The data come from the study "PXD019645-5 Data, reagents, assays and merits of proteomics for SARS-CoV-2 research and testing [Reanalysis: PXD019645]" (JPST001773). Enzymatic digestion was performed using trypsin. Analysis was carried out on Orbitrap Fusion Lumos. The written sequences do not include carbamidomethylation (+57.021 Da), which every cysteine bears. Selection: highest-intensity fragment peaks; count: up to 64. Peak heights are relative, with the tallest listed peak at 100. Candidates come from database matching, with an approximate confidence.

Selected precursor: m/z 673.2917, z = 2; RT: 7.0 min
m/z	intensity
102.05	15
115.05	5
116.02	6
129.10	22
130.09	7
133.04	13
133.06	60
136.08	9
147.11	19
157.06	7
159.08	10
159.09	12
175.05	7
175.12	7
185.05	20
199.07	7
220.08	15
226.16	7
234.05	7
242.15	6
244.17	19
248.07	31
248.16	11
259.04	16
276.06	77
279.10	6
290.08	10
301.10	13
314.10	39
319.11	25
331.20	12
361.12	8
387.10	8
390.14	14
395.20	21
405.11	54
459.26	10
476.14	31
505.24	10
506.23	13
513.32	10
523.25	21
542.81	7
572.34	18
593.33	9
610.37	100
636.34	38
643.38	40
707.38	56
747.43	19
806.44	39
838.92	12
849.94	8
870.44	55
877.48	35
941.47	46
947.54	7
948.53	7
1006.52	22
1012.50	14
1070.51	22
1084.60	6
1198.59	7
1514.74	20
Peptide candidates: {"DCEAYALQM[Oxidation]TK": "very strong, 99%"}
Elemental formula: C55H88N14O21S2
Theoretical neutral mass: 1344.5690 Da
Bonds covered: 9 of 10
Order taken from the database: D1-C2
Peak labels: 147.11 y1 +K | 248.16 y2 +T | 395.20 y3 +M[Oxidation] | 523.25 y4 +Q | 636.34 y5 +L | 707.38 y6 +A | 870.44 y7 +Y | 941.47 y8 +A | 1070.51 y9 +E | 276.06 b2 +DC | 405.11 b3 +E | 476.14 b4 +A | 129.10 y1-H2O | 130.09 y1-NH3 | 331.20 y3-CH4SO | 459.26 y4-CH4SO | 505.24 y4-H2O | 506.23 y4-NH3 | 572.34 y5-CH4SO | 643.38 y6-CH4SO | 806.44 y7-CH4SO | 877.48 y8-CH4SO | 1006.52 y9-CH4SO | 387.10 b3-H2O | 248.07 a2 | 242.15 internal-LQ | 290.08 internal-CE | 361.12 internal-CEA | 102.05 imm. E | 133.04 imm. C(cam) | 136.08 imm. Y
Likely co-fragmented peptide: CSAALADEDHSLHPPLQR (3+, m/z 672.99): 175.12 y1 | 319.11 b3 | 390.14 b4 | 513.32 y4 | 610.37 y5 | 747.43 y6 | 947.54 y8 | 1084.60 y9 | 1514.74 y13